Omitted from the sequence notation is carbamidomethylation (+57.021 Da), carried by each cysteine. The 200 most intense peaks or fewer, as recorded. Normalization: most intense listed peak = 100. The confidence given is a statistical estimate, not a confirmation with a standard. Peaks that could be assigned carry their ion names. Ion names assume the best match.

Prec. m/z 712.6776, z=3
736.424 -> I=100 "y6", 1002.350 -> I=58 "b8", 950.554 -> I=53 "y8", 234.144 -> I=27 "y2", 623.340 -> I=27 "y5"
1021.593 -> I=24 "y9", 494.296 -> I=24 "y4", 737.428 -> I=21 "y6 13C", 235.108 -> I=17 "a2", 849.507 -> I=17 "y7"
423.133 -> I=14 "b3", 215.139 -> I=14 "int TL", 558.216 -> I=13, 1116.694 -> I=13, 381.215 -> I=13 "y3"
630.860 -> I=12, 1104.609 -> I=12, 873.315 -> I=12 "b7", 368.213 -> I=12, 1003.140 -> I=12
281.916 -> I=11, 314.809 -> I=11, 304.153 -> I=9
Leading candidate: FDCYTDAELATLIELFSK 99%
Modified residues: only the fixed ones | Monoisotopic mass: 2135.0133 Da | Precursor error: -1.1 ppm | Share of listed intensity explained: 80% | Cleavages seen: 11 of 17 | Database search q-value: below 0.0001 | Protein match: Uncharacterized HTH-type transcriptional regulator YpoP (ypoP, P54182) | Protein positions: 119-136 | Species: Bacillus subtilis | Order not fixed by the main ion series: F1-C3, Y4-A7, S17-K18

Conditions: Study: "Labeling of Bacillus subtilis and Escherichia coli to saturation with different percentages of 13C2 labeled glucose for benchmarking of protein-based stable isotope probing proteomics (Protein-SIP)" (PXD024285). Species listed for the study: Escherichia coli and Bacillus subtilis subsp. subtilis 6051-HGW. Benchmark for protein-based stable isotope probing: Escherichia coli and Bacillus subtilis pure cultures were grown to saturation labeling with glucose in which 0 to 10% was replaced by single-carbon labeled 13C2 glucose (eight levels, triplicate cultures). Proteomes were measured to test algorithms estimating 13C content of peptides. Sample details: strain: ATCC 6051; material: cells; medium: Bacillus minimal medium with glucose; treatment: glucose-2-13C labeling; dose: 0% 13C2 glucose (natural abundance). Peptides were generated by digestion with trypsin. Instrument and fragmentation method: Q Exactive Plus, HCD.